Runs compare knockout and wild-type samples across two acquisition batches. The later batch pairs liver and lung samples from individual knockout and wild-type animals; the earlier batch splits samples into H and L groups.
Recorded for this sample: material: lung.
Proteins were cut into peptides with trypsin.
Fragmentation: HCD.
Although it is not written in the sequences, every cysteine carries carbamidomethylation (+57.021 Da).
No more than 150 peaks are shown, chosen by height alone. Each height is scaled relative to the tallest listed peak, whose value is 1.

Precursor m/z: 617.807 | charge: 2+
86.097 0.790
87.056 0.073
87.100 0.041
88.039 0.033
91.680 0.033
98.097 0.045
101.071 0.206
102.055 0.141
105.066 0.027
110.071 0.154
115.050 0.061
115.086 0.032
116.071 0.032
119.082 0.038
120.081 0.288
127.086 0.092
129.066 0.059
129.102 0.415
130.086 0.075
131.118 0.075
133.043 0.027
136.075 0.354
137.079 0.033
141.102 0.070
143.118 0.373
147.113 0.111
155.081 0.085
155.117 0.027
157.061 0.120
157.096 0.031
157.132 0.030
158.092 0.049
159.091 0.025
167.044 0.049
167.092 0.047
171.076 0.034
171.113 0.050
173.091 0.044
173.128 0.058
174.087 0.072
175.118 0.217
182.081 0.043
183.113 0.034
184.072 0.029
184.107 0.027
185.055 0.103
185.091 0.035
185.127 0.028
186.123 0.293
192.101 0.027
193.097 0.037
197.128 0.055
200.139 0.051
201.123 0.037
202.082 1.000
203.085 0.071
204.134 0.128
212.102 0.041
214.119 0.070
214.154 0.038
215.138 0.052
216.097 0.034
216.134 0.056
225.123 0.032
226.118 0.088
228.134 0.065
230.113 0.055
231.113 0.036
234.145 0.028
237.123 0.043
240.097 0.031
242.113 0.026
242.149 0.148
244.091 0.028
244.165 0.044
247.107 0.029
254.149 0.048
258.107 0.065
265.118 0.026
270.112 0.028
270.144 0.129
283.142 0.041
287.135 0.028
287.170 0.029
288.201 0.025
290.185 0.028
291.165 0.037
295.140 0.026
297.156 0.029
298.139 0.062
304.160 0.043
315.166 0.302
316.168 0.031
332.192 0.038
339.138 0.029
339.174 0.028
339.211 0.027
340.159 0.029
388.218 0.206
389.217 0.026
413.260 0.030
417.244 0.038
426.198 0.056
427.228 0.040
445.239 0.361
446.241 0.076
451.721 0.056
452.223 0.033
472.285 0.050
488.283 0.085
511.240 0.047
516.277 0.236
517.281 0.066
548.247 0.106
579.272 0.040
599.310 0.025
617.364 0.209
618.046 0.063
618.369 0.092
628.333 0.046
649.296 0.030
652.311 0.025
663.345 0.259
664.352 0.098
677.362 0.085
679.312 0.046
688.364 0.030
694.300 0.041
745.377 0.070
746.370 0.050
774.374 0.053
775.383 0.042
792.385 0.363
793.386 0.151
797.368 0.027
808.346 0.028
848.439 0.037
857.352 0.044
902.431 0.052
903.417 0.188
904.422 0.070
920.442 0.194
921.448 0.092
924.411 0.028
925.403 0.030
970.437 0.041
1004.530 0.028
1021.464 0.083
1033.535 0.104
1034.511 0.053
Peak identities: Imm-L/I at 86.097; Imm-N at 87.056; Imm-L/I 13C at 87.100; Imm-Q at 101.071; Imm-E at 102.055; Imm-F at 120.081; int(GP-CO) at 127.086; int(AG) at 129.066; y_1-H2O at 129.102; y_1-NH3 at 130.086; y_1 at 147.113; int(GP) at 155.081; int(PS-CO) at 157.096; a_2 at 174.087; b_2-H2O at 184.072; b_2-NH3 at 185.055; int(PS) at 185.091; y_2-H2O at 186.123; int(NL-CO) at 200.139; b_2 at 202.082; b_2 13C at 203.085; y_2 at 204.134; int(LQ-CO) at 214.154; int(AGP) at 226.118; int(NL) at 228.134; int(QE-CO) at 230.113; int(QE-H2O) at 240.097; int(GPS) at 242.113; int(LQ) at 242.149; int(QE) at 258.107; a_3 at 287.170; y_3 at 291.165; b_3-H2O at 297.156; b_3-NH3 at 298.139; b_3 at 315.166; b_3 13C at 316.168; y_4 at 388.218; b_4-NH3 at 426.198; y_5-H2O at 427.228; y_5 at 445.239; y_5 13C at 446.241; y_9-H2O(2+) at 451.721; y_9-H2O(2+) 13C at 452.223; y_6 at 516.277; y_6 13C at 517.281; y_7 at 663.345; y_7 13C at 664.352; y_8-H2O at 774.374; y_8-H2O 13C at 775.383; y_8 at 792.385; y_8 13C at 793.386; y_9-H2O at 902.431; y_9-NH3 at 903.417; y_9-NH3 13C at 904.422; y_9 at 920.442; y_9 13C at 921.448; y_10 at 1033.535
Leading candidate: SNLQEFAGPSGK, confident, 99%
Molecular formula: C53H83N15O19 | Monoisotopic mass: 1233.5990 Da | Bonds covered: 10 of 11 | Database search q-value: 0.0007 | Specificity: one end was not made by the enzyme